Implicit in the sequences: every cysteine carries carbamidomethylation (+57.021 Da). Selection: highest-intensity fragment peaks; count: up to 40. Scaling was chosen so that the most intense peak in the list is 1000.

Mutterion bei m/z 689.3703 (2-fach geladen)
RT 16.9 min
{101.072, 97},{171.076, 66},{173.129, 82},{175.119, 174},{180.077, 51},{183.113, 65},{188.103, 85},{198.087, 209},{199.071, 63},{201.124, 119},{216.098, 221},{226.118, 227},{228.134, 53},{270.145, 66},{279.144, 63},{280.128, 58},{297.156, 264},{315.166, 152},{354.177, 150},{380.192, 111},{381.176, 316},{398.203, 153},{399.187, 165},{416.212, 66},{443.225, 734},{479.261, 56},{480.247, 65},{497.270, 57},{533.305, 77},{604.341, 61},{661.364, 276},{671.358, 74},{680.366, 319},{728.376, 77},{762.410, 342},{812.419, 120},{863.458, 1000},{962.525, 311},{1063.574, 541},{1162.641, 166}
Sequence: QSVTVTTGATASVR
Reliability: confident, 99%
Modified residues: none
Formula: C56H100N18O22
Monoisotopic mass: 1376.7260 Da
Matched intensity: 69%
Bond coverage: 9 of 13
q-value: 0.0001
Source protein: Lipoprotein (MXAN_2160, Q1DAE0)
Position in protein: 150-163
Protein's organism: Myxococcus xanthus
Observed mass: 1376.726 Da
Stretches of unproven order: Q1-S2, T10-V13
Marked peaks:
101.07: a1
173.13: internal-VT-CO
175.12: y1
183.11: internal-VT-H2O
188.10: a2
198.09: b2-H2O
199.07: b2-NH3
201.12: internal-VT
216.10: b2
297.16: b3-H2O
315.17: b3
398.20: b4-H2O
399.19: b4-NH3
416.21: b4
497.27: b5-H2O
533.31: y5
604.34: y6
661.36: y7
680.37: parent-H2O²⁺
762.41: y8
863.46: y9
962.53: y10
1063.57: y11
1162.64: y12

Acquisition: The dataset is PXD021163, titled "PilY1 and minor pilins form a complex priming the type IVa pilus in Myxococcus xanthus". Sample origin: Myxococcus xanthus DK 1622. Sample details: strain: DK1622 derivative. The proteins had been digested by trypsin. The experiment used Q Exactive as its mass spectrometer.